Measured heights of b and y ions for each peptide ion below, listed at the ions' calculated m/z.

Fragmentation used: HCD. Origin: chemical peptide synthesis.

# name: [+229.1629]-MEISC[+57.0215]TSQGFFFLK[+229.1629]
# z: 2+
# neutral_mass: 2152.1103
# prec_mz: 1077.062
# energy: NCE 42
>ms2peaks
• 361.2107 → 400 = b1
• 376.2757 → 580 = y1
• 489.3598 → 260 = y2
• 490.2533 → 1000 = b2
• 603.3373 → 280 = b3
• 636.4282 → 180 = y3
• 690.3694 → 210 = b4
• 783.4966 → 90 = y4
• 850.4000 → 100 = b5
• 930.5651 → 20 = y5
• 951.4477 → 50 = b6
• 987.5865 → 50 = y6
• 1038.4797 → 50 = b7
• 1166.5383 → 40 = b8
• 1223.5598 → 50 = b9
• 1370.6282 → 20 = b10

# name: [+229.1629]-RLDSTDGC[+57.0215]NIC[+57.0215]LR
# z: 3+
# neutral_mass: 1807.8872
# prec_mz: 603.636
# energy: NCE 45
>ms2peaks
• 175.1190 → 920 = y1
• 193.6393 → 300 = b1²⁺
• 250.1813 → 30 = b2²⁺
• 288.2030 → 200 = y2
• 307.6948 → 1000 = b3²⁺
• 351.2108 → 60 = b4²⁺
• 386.2713 → 100 = b1
• 401.7346 → 70 = b5²⁺
• 448.2337 → 320 = y3
• 459.2481 → 540 = b6²⁺
• 487.7589 → 200 = b7²⁺
• 499.3554 → 40 = b2
• 561.3177 → 200 = y4
• 567.7742 → 150 = b8²⁺
• 614.3823 → 130 = b3
• 624.7957 → 230 = b9²⁺
• 675.3607 → 230 = y5
• 761.3530 → 60 = b11²⁺
• 835.3913 → 80 = y6
• 892.4128 → 320 = y7
• 917.4890 → 120 = b6
• 974.5104 → 60 = b7
• 1007.4397 → 90 = y8
• 1195.5194 → 70 = y10
• 1248.5840 → 50 = b9

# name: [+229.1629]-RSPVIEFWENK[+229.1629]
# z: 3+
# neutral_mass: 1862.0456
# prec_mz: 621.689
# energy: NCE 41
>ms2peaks
• 193.6393 → 50 = b1²⁺
• 237.1553 → 50 = b2²⁺
• 285.6817 → 20 = b3²⁺
• 335.2159 → 250 = b4²⁺
• 376.2757 → 310 = y1
• 386.2713 → 110 = b1
• 391.7579 → 200 = b5²⁺
• 456.2792 → 1000 = b6²⁺
• 473.3033 → 130 = b2
• 490.3187 → 610 = y2
• 529.8134 → 190 = b7²⁺
• 570.3561 → 20 = b3
• 619.3613 → 650 = y3
• 622.8531 → 40 = b8²⁺
• 669.4245 → 210 = b4
• 687.3744 → 40 = b9²⁺
• 744.3959 → 20 = b10²⁺
• 782.5086 → 100 = b5
• 805.4406 → 280 = y4
• 911.5512 → 430 = b6
• 952.5090 → 130 = y5
• 1058.6196 → 110 = b7
• 1081.5516 → 50 = y6
• 1194.6356 → 10 = y7
• 1244.6989 → 20 = b8
• 1373.7415 → 10 = b9

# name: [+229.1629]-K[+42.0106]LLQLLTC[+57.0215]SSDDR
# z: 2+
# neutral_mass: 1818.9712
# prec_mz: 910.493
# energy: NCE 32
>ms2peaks
• 175.1190 → 590 = y1
• 290.1459 → 1000 = y2
• 400.2757 → 730 = b1
• 513.3598 → 430 = b2
• 579.2369 → 50 = y5
• 626.4438 → 320 = b3
• 739.2675 → 60 = y6
• 754.5024 → 430 = b4
• 840.3152 → 150 = y7
• 867.5865 → 440 = b5
• 953.3993 → 190 = y8
• 980.6706 → 400 = b6
• 1066.4834 → 220 = y9
• 1081.7183 → 150 = b7
• 1194.5419 → 170 = y10
• 1307.6260 → 300 = y11
• 1420.7101 → 340 = y12
• 1530.8398 → 150 = b11

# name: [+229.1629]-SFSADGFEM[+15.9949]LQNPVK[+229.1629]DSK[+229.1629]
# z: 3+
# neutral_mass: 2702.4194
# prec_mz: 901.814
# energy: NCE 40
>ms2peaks
• 317.2022 → 450 = b1
• 376.2757 → 820 = y1
• 463.3078 → 940 = y2
• 464.2707 → 260 = b2
• 468.2999 → 60 = y4²⁺
• 551.3027 → 400 = b3
• 566.3605 → 490 = y6²⁺
• 578.3347 → 350 = y3
• 622.3398 → 240 = b4
• 623.3820 → 130 = y7²⁺
• 687.4113 → 70 = y8²⁺
• 737.3668 → 1000 = b5
• 743.9533 → 60 = y9²⁺
• 794.3882 → 770 = b6
• 935.5926 → 250 = y4
• 941.4566 → 490 = b7
• 1034.6610 → 70 = y5
• 1070.4993 → 580 = b8
• 1131.7137 → 410 = y6
• 1217.5345 → 50 = b9
• 1245.7567 → 130 = y7

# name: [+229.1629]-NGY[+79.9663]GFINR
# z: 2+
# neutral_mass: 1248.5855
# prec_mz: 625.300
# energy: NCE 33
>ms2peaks
• 175.1190 → 1000 = y1
• 289.1619 → 410 = y2
• 344.2131 → 340 = b1
• 401.2346 → 90 = b2
• 402.2459 → 190 = y3
• 644.2643 → 70 = b3
• 701.2857 → 190 = b4
• 848.3541 → 250 = b5
• 849.3655 → 550 = y6
• 906.3870 → 80 = y7
• 961.4382 → 140 = b6

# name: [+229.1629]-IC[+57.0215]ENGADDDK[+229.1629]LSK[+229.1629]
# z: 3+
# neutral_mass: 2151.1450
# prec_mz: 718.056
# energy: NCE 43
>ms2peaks
• 343.2543 → 1000 = b1
• 376.2757 → 750 = y1
• 463.3078 → 830 = y2
• 467.3285 → 940 = y4²⁺
• 503.2849 → 430 = b2
• 524.8420 → 360 = y5²⁺
• 576.3918 → 530 = y3
• 582.3555 → 240 = y6²⁺
• 632.3275 → 310 = b3
• 639.8689 → 40 = y7²⁺
• 675.3875 → 60 = y8²⁺
• 703.8982 → 100 = y9²⁺
• 746.3704 → 220 = b4
• 760.9197 → 50 = y10²⁺
• 788.8875 → 90 = b10²⁺
• 803.3919 → 190 = b5
• 845.4296 → 50 = b11²⁺
• 874.4290 → 70 = b6
• 905.4563 → 70 = y12²⁺
• 933.6497 → 60 = y4
• 989.4559 → 240 = b7
• 1104.4829 → 150 = b8
• 1219.5099 → 210 = b9

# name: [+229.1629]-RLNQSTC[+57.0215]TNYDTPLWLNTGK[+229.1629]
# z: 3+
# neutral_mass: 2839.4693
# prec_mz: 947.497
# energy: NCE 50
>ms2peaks
• 193.6393 → 70 = b1²⁺
• 307.2028 → 200 = b3²⁺
• 371.2321 → 180 = b4²⁺
• 376.2757 → 730 = y1
• 386.2713 → 550 = b1
• 414.7481 → 200 = b5²⁺
• 433.2972 → 1000 = y2
• 465.2719 → 160 = b6²⁺
• 499.3554 → 170 = b2
• 534.3448 → 730 = y3
• 545.2872 → 260 = b7²⁺
• 595.8111 → 130 = b8²⁺
• 613.3983 → 550 = b3
• 648.3878 → 690 = y4
• 652.8326 → 360 = b9²⁺
• 741.4569 → 170 = b4
• 761.4719 → 290 = y5
• 791.8777 → 80 = b11²⁺
• 828.4889 → 110 = b5
• 929.5366 → 150 = b6
• 947.5512 → 90 = y6
• 1190.6149 → 70 = b8
• 1304.6578 → 140 = b9
• 1582.7482 → 70 = b11